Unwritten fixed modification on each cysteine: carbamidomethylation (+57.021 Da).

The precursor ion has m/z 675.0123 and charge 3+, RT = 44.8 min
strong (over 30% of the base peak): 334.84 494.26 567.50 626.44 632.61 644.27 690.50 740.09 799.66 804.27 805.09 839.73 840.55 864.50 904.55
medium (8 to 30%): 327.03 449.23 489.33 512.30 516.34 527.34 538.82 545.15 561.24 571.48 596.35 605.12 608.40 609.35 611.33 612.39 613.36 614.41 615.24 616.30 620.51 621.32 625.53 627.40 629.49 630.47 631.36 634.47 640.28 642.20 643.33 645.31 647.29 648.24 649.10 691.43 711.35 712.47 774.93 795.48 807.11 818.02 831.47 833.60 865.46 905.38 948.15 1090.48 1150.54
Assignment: GASEAEVGNSEKPVPPLWR
P(correct): 99%
Theoretical neutral mass: 2022.0171 Da; Precursor mass error: -1.0 ppm; Explained intensity: 37%; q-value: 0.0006; Source protein: G10 protein (TCDM_06572, V5AWF3); Position in protein: 156-174; Observed mass: 2022.015 Da; Residues whose order the peaks leave open: G1-A2, G8-N9, P13-V14, P15-R19
Fragment annotation: y5++ = 334.84; y7+ +PV = 864.50; y9++ +EK = 561.24; y10++ +S = 605.12; y12++ +GN = 690.50; y13++ +V = 740.09; y14++ +E = 804.27; y15++ +A = 839.73; y16++ +E = 904.55; y17++ +S = 948.15; y17+++ = 632.61; b6+ = 545.15; b7+ +V = 644.27; b11++ = 516.34; b4-H2O+ = 327.03; y4+ or b12-H2O++ = 571.48; y7+ M+1 = 865.46

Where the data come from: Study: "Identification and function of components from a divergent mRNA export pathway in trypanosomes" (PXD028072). Material from Trypanosoma cruzi Dm28c was analysed. Sample conditions: strain: Dm28c; treatment: pull-down bait TcSub2. Digestion enzyme: trypsin. Instrument used: LTQ Orbitrap XL ETD. Fragment m/z values are accurate only to about 0.5.